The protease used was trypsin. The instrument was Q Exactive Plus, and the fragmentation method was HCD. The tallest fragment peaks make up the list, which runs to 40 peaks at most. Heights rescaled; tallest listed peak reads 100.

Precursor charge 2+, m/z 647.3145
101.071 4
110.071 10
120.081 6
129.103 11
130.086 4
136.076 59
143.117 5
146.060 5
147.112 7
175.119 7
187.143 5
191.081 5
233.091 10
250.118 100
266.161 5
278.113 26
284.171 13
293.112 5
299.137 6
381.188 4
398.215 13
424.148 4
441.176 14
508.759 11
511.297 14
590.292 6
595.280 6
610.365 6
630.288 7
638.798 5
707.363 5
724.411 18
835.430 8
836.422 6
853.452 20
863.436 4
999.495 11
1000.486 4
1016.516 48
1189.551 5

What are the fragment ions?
{"147.112": "y1 +K", "284.171": "y2 +H", "398.215": "y3 +N", "511.297": "y4 +L", "610.365": "y5 +V", "724.411": "y6 +N", "853.452": "y7 +E", "1016.516": "y8 +Y", "508.759": "y8++", "590.292": "y9++ +Y", "278.113": "b2 +NY", "441.176": "b3 +Y", "129.103": "y1-H2O", "130.086": "y1-NH3", "266.161": "y2-H2O", "381.188": "y3-NH3", "835.430": "y7-H2O", "836.422": "y7-NH3", "999.495": "y8-NH3", "424.148": "b3-NH3", "250.118": "a2", "638.798": "p-NH3++", "293.112": "YE internal", "110.071": "imm(H)", "136.076": "imm(Y)"}

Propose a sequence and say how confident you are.
NYYENVLNHK (confident)